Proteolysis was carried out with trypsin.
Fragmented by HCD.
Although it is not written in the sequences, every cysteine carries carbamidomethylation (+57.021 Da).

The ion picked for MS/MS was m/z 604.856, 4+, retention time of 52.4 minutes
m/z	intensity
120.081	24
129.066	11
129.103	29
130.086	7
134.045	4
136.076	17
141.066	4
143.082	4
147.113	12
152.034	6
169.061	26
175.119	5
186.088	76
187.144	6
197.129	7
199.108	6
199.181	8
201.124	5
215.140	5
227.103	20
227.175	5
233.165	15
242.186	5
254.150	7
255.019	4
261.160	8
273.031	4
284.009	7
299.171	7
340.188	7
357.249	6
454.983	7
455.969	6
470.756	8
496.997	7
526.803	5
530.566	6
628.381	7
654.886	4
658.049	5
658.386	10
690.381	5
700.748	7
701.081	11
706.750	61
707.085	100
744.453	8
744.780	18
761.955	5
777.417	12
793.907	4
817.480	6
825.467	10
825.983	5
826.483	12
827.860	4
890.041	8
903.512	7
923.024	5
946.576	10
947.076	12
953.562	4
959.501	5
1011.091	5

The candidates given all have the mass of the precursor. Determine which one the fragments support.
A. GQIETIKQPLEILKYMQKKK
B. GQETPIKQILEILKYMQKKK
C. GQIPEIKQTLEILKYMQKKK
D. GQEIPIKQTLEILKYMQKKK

(C)
Counting the matched b and y ions gives 8 for A, 6 for B, 13 for C and 10 for D.

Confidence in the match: confident
Annotated peaks: 129.10 y1-H2O+ | 130.09 y1-NH3+ | 136.08 imm(Y) | 147.11 y1+ | 169.06 b2-NH3+ | 186.09 b2+ | 299.17 b3+ | 340.19 internal IPE | 654.89 y10++ | 706.75 y17+++ | 707.09 y17+++ M+1 | 744.45 y18+++ | 761.96 y12++ | 817.48 y13-NH3++ | 825.47 y6+ | 825.98 y13++ | 890.04 y14++ | 946.58 y15++ | 947.08 y15++ M+1 | 953.56 y7+ | 1011.09 y16++